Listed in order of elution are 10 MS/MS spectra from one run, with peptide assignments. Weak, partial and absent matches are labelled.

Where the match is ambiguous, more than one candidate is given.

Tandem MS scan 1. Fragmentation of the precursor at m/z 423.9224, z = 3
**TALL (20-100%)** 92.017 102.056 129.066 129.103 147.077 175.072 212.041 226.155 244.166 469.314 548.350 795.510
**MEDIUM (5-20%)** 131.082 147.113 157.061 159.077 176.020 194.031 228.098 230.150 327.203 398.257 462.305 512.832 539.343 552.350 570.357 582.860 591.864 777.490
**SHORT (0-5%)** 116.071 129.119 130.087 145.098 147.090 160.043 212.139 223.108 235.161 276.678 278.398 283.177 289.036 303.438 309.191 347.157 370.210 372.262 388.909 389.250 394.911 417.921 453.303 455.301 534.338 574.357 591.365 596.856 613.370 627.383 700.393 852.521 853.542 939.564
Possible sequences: {"SSATKPKTPKPK": 0.99}
Molecular formula: C56H100N16O17
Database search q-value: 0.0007
Neutral mass: 1268.745 Da
Fragment assignments:
y1-H2O	129.103
y7	795.510
a2	147.077
y2	244.166
y2-H2O	226.155
y10²⁺	548.350
b2	175.072
y4	469.314
y11²⁺	591.864
int(TK)	230.150
y10-H2O²⁺	539.343
y9²⁺	512.832
y5-H2O	552.350
b2-H2O	157.061
y5	570.357
b3-H2O	228.098
int(SA-CO)	131.082
int(TKP)	327.203
y8²⁺	462.305
y11-H2O²⁺	582.860
y1	147.113
int(SA)	159.077
y7²⁺	398.257
int(TK-H2O)	212.139
y4²⁺	235.161
y5-H2O²⁺	276.678
y3	372.262
y11³⁺	394.911
y8-H2O²⁺	453.303
y7-H2O²⁺	389.250
y1-NH3	130.087
int(TKPK)	455.301
precursor-H2O³⁺	417.921
int(TKP-H2O)	309.191
b4	347.157
b7	700.393

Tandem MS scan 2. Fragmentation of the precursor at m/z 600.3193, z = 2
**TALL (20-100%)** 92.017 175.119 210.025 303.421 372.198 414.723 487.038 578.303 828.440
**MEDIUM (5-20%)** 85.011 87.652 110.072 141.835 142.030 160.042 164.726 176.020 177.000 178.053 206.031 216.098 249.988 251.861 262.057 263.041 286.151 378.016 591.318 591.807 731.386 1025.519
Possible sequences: {"TNRPPMSLQR": 0.90}
Molecular formula: C49H86N18O15S
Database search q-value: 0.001
Protein match: Large ribosomal subunit protein eL18 (Dvir\GJ13360, B4LI71)
Neutral mass: 1198.624 Da
Fragment assignments:
y7	828.440
b3	372.198
y1	175.119
y7²⁺	414.723
b9	1025.519
precursor-NH3²⁺	591.807
y6	731.386
precursor-H2O²⁺	591.318
y2-NH3	286.151
b2	216.098

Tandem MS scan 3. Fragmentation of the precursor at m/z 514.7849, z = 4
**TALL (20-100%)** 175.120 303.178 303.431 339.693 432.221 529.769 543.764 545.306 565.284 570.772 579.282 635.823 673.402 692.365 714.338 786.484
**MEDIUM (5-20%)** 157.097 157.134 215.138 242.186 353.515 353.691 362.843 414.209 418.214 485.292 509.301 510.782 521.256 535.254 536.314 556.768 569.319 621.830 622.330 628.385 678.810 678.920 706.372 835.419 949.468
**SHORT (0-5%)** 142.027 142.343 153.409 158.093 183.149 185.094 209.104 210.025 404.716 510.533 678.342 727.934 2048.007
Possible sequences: {"GLRNQHENHAILKIEGAR": 0.99}
Molecular formula: C87H146N32O26
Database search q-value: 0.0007
Protein match: Large ribosomal subunit protein eL33 (Dvir\GJ24565, B4LZC4)
Neutral mass: 2055.110 Da
Fragment assignments:
b10²⁺	579.282
y5	545.306
y4	432.221
b9²⁺	543.764
b11²⁺	635.823
y3	303.178
y6	673.402
y7	786.484
b12²⁺	692.365
y1	175.120
b10-NH3²⁺	570.772
b6	706.372
b8	949.468
b9-NH3²⁺	535.254
b5	569.319
b7²⁺	418.214
y4-H2O	414.209
int(LK)	242.186
b6²⁺	353.691
b9³⁺	362.843
b7	835.419
int(HA)	209.104
precursor-NH3⁴⁺	510.533
y1-NH3	158.093

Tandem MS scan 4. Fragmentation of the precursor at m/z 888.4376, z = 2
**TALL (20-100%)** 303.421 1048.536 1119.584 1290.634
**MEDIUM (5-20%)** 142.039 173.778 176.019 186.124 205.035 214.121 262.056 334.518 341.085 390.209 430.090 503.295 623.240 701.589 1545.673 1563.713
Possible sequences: {"NVGNTGNASGSNTVITNR": 0.90}
Molecular formula: C69H118N26O29
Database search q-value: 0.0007
Protein match: HECT-type E3 ubiquitin transferase (Dvir\GJ11179, B4MC97)
Neutral mass: 1774.861 Da
Fragment assignments:
y13	1290.634
y11	1119.584
y10	1048.536
y4	503.295
a2	186.124
b2	214.121
y3	390.209

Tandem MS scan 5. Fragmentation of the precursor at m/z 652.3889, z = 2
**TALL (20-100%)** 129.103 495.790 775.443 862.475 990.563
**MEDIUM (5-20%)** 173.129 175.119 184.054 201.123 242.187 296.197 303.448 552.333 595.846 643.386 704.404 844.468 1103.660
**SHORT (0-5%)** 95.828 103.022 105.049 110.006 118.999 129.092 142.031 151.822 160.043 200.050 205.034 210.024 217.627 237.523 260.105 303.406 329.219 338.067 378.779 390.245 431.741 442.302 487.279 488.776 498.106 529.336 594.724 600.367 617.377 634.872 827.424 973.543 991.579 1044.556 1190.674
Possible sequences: {"LSLKSASNLSKR": 0.99}
Molecular formula: C55H102N18O18
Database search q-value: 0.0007
Neutral mass: 1302.763 Da
Fragment assignments:
y8	862.475
y7	775.443
y9²⁺	495.790
y9	990.563
y6	704.404
y1	175.119
int(LK)	242.187
y10²⁺	552.333
precursor-H2O²⁺	643.386
y11²⁺	595.846
b3-H2O	296.197
b2	201.123
a2	173.129
y8-H2O	844.468
y10	1103.660
y3	390.245
y8²⁺	431.741
y9-NH3²⁺	487.279
y9-NH3	973.543
y5	617.377
b5	529.336
b6	600.367
int(SLK)	329.219
b4	442.302
y11	1190.674

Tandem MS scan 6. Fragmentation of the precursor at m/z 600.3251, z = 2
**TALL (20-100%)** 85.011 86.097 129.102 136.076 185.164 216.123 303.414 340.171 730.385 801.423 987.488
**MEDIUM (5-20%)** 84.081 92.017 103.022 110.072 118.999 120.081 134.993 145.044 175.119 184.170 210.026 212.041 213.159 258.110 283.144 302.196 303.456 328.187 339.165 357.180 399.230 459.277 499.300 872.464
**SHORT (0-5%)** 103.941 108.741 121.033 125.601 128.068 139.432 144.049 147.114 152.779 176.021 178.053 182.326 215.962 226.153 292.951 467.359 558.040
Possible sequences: {"IVDAAPSVANSR": 0.90}
Molecular formula: C50H86N16O18
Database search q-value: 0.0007
Protein match: Chromatin target of PRMT1 protein C-terminal domain-containing protein (Dvir\GJ24596, B4LZQ7)
Neutral mass: 1198.636 Da
Fragment assignments:
y7	730.385
imm L/I	86.097
y10	987.488
a2	185.164
y8	801.423
b3	328.187
y9	872.464
int(DAA)	258.110
b2	213.159
y7-NH3²⁺	357.180
y1	175.119

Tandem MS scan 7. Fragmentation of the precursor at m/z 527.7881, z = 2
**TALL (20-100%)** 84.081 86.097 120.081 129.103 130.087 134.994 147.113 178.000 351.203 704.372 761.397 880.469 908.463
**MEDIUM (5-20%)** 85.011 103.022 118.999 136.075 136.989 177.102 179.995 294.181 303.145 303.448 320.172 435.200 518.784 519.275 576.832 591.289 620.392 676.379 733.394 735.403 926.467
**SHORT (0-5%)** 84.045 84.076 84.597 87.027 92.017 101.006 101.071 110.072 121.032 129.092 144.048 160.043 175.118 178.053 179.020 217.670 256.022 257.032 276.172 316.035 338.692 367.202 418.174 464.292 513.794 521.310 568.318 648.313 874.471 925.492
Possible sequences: {"YRDVGLGFK": 0.99}
Molecular formula: C49H75N13O13
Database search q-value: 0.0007
Protein match: Small ribosomal subunit protein uS17 (Dvir\GJ21555, A0A0Q9WB93)
Neutral mass: 1053.562 Da
Fragment assignments:
imm F	120.081
b7	761.397
y1-H2O	129.103
y1	147.113
a8	880.469
y1-NH3	130.087
imm K-NH3	84.081
b8	908.463
b6	704.372
imm L/I	86.097
y3	351.203
a6	676.379
y2	294.181
b5	591.289
b3	435.200
b2-NH3	303.145
imm Y	136.075
precursor-NH3²⁺	519.275
precursor-H2O²⁺	518.784
y7	735.403
b2	320.172
y5	521.310
y2-H2O	276.172
b3-NH3	418.174
y4	464.292

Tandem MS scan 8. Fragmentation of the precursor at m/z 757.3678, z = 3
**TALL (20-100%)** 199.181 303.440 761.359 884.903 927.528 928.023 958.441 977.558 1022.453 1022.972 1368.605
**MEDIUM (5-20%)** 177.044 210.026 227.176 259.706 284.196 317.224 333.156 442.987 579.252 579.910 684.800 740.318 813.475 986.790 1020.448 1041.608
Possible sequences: {"LIGAFGLTEPNHGSDPAGMETR": 0.90}
Molecular formula: C97H152N28O33S
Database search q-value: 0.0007
Protein match: glutaryl-CoA dehydrogenase (ETF) (Dvir\GJ17894, B4M9K9)
Neutral mass: 2269.082 Da
Fragment assignments:
y7	761.359
a2	199.181
y20²⁺	1022.453
y18²⁺	958.441
y13	1368.605
y17²⁺	884.903
y10	1020.448
y13²⁺	684.800
b3	284.196
y14-H2O²⁺	740.318
y11²⁺	579.252
int(GAFG)	333.156
b2	227.176

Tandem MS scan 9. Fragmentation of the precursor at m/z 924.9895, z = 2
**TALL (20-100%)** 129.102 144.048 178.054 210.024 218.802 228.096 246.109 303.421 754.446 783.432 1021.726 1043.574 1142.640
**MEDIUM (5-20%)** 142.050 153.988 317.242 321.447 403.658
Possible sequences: {"SSAINSFVTSTPAASALPK": 0.60, "something unlisted": 0.40}
Neutral mass: 1847.964 Da
Fragment assignments:
y11	1043.574
y8	754.446
y12	1142.640
y1-H2O	129.102
b3-H2O	228.096
b3	246.109

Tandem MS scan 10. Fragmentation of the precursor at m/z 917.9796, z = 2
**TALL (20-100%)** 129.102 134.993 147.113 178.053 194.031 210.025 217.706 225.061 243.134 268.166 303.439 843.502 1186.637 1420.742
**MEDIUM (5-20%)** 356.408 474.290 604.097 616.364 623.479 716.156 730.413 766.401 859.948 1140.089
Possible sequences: {"ATIESFSQQLNAADLVK": 0.90}
Molecular formula: C80H131N21O28
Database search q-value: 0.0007
Protein match: FHA domain-containing protein (Dvir\GJ12221, B4LFG7)
Neutral mass: 1833.945 Da
Fragment assignments:
y11	1186.637
y13	1420.742
y1-H2O	129.102
b3-H2O	268.166
y8	843.502
y1	147.113
y7	730.413
y6	616.364
y4	474.290
y14-H2O²⁺	766.401

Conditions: The sample was obtained from Drosophila virilis. The study asks how the dosage compensation complex selects X-chromosome binding sites in Drosophila virilis compared with D. melanogaster. FLAG-tagged virilis MSL2 was affinity-purified and its interacting proteins identified by label-free mass spectrometry against FLAG-only control pull-downs, with 4 biological replicates each. Recorded for this sample: treatment: FLAG pull-down of MSL2vir-FLAG; extract: anti-FLAG affinity purification, on-bead tryptic digest. The protein sample was treated with trypsin for digestion. These are HCD spectra acquired on Q Exactive HF.